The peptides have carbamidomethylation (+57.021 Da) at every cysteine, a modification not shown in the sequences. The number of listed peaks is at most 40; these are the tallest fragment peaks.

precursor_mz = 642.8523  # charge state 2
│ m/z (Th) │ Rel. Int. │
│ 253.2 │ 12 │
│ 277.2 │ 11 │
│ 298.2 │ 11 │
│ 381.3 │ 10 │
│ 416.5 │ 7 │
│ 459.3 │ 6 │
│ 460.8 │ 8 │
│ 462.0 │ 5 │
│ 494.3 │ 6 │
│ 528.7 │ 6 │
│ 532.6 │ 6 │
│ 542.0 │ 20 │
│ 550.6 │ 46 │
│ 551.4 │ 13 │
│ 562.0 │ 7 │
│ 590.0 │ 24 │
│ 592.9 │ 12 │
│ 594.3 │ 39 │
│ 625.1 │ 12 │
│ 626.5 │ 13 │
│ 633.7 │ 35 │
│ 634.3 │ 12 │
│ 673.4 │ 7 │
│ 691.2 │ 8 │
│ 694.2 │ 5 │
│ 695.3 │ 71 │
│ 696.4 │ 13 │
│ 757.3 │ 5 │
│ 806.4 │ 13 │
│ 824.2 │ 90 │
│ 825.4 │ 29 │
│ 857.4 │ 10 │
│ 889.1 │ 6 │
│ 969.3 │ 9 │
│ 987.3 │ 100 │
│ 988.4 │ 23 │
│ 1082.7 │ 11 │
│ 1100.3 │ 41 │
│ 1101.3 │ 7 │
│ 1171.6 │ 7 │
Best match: IALYETPTGWK(+6.02) (99%)
Calculated mass: 1283.6857 Da | Precursor mass error: +3.4 ppm | Matched intensity: 76% | Bonds covered: 7 of 10 | Protein: Phosphoglucomutase-1 (Pgm1, Q9D0F9) | Protein positions: 350-360 | Species: Mus musculus | Stretches of unproven order: P7-T8, G9-K11
Fragment ions: 987.3 = y8; 824.2 = y7; 695.3 = y6; 550.6 = y9++; 1100.3 = y9; 594.3 = y5; 633.7 = prec-H2O++; 825.4 = y7 isotope; 590.0 = b5; 988.4 = y8 isotope; 806.4 = y7-H2O; 696.4 = y6 isotope; 298.2 = b3; 969.3 = y8-H2O; 691.2 = b6; 562.0 = a5; 1171.6 = y10; 1101.3 = y9 isotope; 673.4 = b6-H2O; 494.3 = y8++; 889.1 = b8

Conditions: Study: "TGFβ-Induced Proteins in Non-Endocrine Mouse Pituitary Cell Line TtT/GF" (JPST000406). The sample material stems from Mus musculus. Sample details: strain: TtT/GF; material: cultured cells; silac mix: vehicle (light) and SB431542 TGFβ receptor I inhibitor (heavy); fraction: fraction 11. Cleaved with trypsin. The instrument in this experiment was LTQ Orbitrap. The fragment scans are low resolution (about ±0.5 m/z).